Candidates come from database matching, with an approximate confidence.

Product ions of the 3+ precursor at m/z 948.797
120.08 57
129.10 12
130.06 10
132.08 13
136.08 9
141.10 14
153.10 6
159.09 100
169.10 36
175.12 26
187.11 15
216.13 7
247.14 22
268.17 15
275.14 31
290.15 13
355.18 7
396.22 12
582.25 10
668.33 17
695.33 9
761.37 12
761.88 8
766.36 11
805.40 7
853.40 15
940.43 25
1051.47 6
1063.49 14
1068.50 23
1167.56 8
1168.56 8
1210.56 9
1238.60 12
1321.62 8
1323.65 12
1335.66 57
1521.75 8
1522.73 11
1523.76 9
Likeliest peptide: DVSKEFVEEFIWPAVQSSALYEDR
Assignment confidence: high, 99%
Alternative assignments: none
Cleavages seen: 15 of 23 | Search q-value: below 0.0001 | Precursor neutral mass: 2843.369 Da | Peptide ends: one end was not made by the enzyme
Peak identities:
ion	m/z
y1 +R	175.12
y2 +D	290.15
y4 +YE	582.25
y5 +L	695.33
y6 +A	766.36
y7 +S	853.40
y8 +S	940.43
y9 +Q	1068.50
y10 +V	1167.56
y11 +A	1238.60
y12 +P	1335.66
y12^2	668.33
y13^2 +W	761.37
b7	805.40
b9 +EE	1063.49
b10 +F	1210.56
b11 +I	1323.65
y9-NH3	1051.47
a2	187.11
internal-PA-CO	141.10
internal-PA	169.10
internal-SK	216.13
internal-FV	247.14
internal-PAV	268.17
internal-WPA	355.18
internal-PAVQ	396.22
immonium F	120.08
immonium Y	136.08
immonium W	159.09
y10 iso1	1168.56

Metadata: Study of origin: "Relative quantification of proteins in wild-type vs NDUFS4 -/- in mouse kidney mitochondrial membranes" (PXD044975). Biological source: Mus musculus. Kidney mitochondrial membranes (20 µg) digested with trypsin in 0.5% deoxycholate for 48 h; deoxycholate removed by ethyl acetate extraction; nano C18 reverse-phase LC, 84 min gradient; Q Exactive Plus, HCD top-10 DDA, label-free. The sample: material: kidney mitochondrial membranes; genotype: wild type; health: healthy; time: age 4-5 weeks. The proteins were cleaved with trypsin. Note that fragmentation was by HCD.